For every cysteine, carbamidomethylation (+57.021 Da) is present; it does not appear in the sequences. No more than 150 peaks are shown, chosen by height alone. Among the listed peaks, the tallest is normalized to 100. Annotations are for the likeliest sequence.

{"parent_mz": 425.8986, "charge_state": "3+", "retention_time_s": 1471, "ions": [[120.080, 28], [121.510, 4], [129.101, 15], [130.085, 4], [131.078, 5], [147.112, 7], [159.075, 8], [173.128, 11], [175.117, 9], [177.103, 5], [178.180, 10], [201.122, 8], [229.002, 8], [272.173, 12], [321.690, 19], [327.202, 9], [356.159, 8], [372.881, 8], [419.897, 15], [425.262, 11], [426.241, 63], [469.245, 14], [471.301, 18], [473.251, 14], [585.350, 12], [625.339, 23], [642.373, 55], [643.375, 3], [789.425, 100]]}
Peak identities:
120.080	imm F
159.075	int. SA
175.117	y1
272.173	y2
321.690	y6^2
356.159	b4-H2O
419.897	prec-H2O^3
469.245	b5-H2O
471.301	y4
585.350	y5
625.339	y6-NH3
642.373	y6
643.375	y6 iso1
Call: QSASIFGNAKPR (confidence 99%)
Mods: none
Molecular formula: C55H90N18O17
Precursor mass error: +0.7 ppm
Share of listed intensity explained: 44%
Bond coverage: 5 of 11
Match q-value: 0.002
Observed mass: 1274.674 Da

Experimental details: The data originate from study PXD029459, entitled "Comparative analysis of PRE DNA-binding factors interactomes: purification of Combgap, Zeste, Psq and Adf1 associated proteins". organism=Drosophila melanogaster. Conditions of this sample: strain: S2 cells; material: nuclear extract; extract: immunoprecipitation eluate. Enzymatic digestion was performed using trypsin. Mass spectrometer used: Orbitrap Fusion Lumos.